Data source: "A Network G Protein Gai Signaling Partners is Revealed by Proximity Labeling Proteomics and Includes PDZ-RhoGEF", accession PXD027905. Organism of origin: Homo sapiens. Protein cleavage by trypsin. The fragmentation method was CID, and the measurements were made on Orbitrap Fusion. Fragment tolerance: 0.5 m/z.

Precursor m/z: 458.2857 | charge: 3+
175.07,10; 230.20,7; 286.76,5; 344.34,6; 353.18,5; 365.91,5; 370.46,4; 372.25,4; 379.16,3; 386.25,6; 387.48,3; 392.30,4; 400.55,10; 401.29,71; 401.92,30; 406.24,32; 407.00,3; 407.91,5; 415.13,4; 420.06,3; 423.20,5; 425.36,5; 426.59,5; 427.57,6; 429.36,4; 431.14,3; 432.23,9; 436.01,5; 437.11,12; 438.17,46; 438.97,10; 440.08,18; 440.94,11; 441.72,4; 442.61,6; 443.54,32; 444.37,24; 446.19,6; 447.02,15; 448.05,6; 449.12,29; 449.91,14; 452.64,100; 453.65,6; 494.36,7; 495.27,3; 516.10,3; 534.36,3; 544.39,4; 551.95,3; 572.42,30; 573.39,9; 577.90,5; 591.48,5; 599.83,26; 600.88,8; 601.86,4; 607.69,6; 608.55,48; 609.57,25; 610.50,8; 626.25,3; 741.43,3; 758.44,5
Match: [TMT6plex]-RGEAPTK[TMT6plex]R
Match probability: 0.90
Mods: a TMT 6/10/11-plex tag on the N-terminus and a TMT 6/10/11-plex tag on K7
Molecular formula: C53[13C]8H107N17[15N]2O16
Precursor error: +0.0 ppm
Explained intensity: 38%
Bonds covered: 5 of 7
Protein: Proliferation marker protein Ki-67 (MKI67, P46013)
Residues: 529-536
Species: Homo sapiens
Neutral mass: 1371.835 Da
Peak annotations:
mz,ion
175.07,y1
365.91,y4²⁺
386.25,b1
400.55,b7³⁺
401.29,y5²⁺
425.36,b2-H2O
443.54,b2
452.64,parent-H2O³⁺
544.39,a3
572.42,b3
573.39,b3 isotope
599.83,b7²⁺